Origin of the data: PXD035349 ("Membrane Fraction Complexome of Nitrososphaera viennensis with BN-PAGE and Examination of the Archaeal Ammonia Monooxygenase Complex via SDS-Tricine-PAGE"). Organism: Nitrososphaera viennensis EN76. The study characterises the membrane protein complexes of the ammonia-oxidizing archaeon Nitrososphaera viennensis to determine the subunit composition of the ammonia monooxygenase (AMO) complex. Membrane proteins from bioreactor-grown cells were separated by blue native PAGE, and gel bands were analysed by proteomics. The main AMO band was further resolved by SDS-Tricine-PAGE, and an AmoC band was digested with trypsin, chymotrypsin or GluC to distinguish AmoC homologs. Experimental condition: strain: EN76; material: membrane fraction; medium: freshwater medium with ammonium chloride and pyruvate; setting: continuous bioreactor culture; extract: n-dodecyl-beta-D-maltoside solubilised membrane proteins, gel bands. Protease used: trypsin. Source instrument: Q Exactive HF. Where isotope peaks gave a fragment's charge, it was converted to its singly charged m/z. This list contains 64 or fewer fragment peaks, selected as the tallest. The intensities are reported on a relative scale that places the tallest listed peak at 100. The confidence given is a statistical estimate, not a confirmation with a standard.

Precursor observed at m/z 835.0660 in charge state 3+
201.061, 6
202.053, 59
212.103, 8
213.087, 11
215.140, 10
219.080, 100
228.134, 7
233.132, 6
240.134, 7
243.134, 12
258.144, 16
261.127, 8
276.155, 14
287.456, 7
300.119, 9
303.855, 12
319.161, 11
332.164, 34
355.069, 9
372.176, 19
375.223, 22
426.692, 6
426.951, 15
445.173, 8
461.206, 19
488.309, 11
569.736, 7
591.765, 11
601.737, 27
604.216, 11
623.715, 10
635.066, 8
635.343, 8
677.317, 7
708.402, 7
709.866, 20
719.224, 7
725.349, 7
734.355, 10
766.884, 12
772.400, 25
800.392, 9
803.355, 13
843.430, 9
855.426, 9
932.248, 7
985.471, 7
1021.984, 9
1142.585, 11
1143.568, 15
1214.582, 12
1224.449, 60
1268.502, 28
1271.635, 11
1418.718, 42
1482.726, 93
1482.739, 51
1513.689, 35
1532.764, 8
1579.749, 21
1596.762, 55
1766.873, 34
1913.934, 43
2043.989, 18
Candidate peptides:
#1 AM[Oxidation]LEEFGINPNEEQLHM[Oxidation]IVEK (very strong, 99%)
Elemental formula: C108H171N27O37S2
Calculated mass: 2502.1771 Da
Error: -0.4 ppm
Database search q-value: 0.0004
From protein: 2-isopropylmalate synthase (leuA, A0A060HHN8)
Protein positions: 328-348
Organism: Nitrososphaera viennensis
Precursor neutral mass: 2502.176 Da
Order taken from the database: A1-M2, P10-N11, E13-L15, E20-K21
Peak annotations: 219.080 b2, 1482.726 y12, 1596.762 y13, 1913.934 y16, 1418.718 y12-CH4SO, 1766.873 y15, 332.164 b3, 772.400 y6, 375.223 y3, 1579.749 y13-NH3, 461.206 b4, 372.176 LEE internal, 258.144 y2-H2O, 276.155 y2, 243.134 LE internal, 1142.585 y9, 488.309 y4, 1271.635 y10, 215.140 LE-CO internal, 855.426 y14^2, 261.127 M[Oxidation]L internal, 635.343 y5, 1532.764 y13-CH4SO, 212.103 NP internal, 228.134 IN internal, 708.402 y6-CH4SO, 233.132 M[Oxidation]L-CO internal